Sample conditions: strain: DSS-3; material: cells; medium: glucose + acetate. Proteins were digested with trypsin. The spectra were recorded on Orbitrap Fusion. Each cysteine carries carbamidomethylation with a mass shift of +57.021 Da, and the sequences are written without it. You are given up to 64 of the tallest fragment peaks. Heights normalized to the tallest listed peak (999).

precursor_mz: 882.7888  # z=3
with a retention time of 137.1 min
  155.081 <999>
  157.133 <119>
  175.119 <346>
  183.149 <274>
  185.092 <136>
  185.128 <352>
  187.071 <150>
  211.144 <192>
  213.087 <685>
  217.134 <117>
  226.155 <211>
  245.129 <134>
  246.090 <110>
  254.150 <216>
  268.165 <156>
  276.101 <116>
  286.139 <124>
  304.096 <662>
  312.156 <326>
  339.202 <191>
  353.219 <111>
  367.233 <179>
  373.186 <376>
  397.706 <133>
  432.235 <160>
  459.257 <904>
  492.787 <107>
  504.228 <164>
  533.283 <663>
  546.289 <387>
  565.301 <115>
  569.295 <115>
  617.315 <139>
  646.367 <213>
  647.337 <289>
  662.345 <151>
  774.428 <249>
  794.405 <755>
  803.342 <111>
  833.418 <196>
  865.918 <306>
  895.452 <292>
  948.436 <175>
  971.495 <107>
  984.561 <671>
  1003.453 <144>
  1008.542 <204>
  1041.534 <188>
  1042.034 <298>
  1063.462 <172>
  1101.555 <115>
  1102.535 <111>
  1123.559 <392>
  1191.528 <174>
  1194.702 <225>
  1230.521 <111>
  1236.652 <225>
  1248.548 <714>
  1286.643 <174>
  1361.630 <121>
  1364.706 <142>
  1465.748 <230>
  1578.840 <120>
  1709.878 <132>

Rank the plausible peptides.
GPVPDVPFQMLTQLDLTPQHWAR
ID confidence: 0.99

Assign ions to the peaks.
{"b2": 155.081, "y1": 175.119, "a3": 226.155, "b3": 254.150, "int VPD": 312.156, "int PFQ": 373.186, "y6 2+": 397.706, "y3": 432.235, "int PFQM": 504.228, "b6": 565.301, "y4": 569.295, "int PFQML": 617.315, "b7": 662.345, "y6": 794.405, "y7": 895.452, "y8": 1008.542, "y17 2+": 1041.534, "y17 2+ iso1": 1042.034, "y9": 1123.559, "y10": 1236.652, "y22-NH3 2+": 1286.643, "y11": 1364.706, "y12": 1465.748, "y13": 1578.840, "y14": 1709.878}
Another precursor seems to contribute: IAVSLAEGTQMNAIGGADDWTSPGGTK, 3+, precursor 883.09. Ions: b2 185.128, y5 459.257, y6 546.289, y7 647.337, y8 833.418, y9 948.436, y10 1063.462, b11 1101.555, y12 1191.528, y13 1248.548, y14 1361.630